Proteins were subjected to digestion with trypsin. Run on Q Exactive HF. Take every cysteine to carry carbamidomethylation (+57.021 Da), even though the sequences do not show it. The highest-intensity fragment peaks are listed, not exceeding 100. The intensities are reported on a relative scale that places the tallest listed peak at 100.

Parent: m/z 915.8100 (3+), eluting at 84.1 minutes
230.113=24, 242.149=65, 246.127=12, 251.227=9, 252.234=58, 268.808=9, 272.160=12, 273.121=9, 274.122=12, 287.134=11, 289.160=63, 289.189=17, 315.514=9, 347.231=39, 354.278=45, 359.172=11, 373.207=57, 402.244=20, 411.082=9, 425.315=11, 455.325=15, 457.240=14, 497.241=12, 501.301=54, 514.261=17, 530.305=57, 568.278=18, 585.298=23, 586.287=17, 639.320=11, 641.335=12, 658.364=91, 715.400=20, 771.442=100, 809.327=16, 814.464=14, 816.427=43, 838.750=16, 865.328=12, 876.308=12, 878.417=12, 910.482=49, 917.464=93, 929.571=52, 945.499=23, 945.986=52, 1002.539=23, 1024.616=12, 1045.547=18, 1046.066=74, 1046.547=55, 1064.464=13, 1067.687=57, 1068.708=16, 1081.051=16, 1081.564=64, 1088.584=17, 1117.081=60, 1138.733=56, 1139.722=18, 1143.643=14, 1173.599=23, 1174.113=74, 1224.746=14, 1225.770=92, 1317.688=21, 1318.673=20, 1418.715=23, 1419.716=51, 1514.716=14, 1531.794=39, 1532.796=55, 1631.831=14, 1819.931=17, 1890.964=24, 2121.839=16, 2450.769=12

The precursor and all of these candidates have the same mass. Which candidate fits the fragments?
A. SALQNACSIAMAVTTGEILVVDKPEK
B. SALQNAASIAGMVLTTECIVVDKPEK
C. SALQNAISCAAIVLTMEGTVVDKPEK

Answer: B

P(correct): 0.99
Assigned peaks: 242.149 -> y4-H2O++, 272.160 -> b3+, 373.207 -> y3+, 497.241 -> b5-NH3+, 501.301 -> y4+, 514.261 -> b5+, 568.278 -> b6-NH3+, 585.298 -> b6+, 715.400 -> y6+, 814.464 -> y7+, 945.499 -> y17++, 1045.547 -> y19++, 1081.051 -> y20++, 1173.599 -> y22++, 1317.688 -> y11+, 1418.715 -> y12+, 1531.794 -> y13+, 1532.796 -> y13+ isotope